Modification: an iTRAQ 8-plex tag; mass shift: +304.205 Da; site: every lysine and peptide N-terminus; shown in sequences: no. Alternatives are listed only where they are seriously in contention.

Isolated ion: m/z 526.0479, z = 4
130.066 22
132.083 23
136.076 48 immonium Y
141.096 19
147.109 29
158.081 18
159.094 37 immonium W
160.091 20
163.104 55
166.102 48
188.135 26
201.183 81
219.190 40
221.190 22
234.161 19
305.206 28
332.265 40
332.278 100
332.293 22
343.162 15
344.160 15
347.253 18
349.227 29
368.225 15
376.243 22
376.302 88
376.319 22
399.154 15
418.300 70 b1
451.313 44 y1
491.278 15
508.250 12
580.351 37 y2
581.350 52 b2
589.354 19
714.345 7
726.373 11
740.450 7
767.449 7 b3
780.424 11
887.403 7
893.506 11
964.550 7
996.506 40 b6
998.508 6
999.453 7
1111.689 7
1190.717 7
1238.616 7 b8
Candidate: LYWGGDIEGLIEK
Assignment confidence: 0.99
Molecular formula: C84[13C]14H153N21[15N]2O27; Calculated mass: 2100.1717 Da; Precursor error: -4.4 ppm; Share of listed intensity explained: 26%; Cleavages seen: 7 of 12; Organism: Thermococcus eurythermalis; Precursor neutral mass: 2100.162 Da; Residues the ladder does not order: G4-D6, I7-E8, G9-I11

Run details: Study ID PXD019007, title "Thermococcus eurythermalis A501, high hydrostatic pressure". The sample originates from Thermococcus eurythermalis. Conditions of this sample: strain: A501; material: cells; medium: Thermococcales rich medium; genome: CP008887-CP008888. The sample was digested using trypsin. The mass spectrometer was TripleTOF 5600.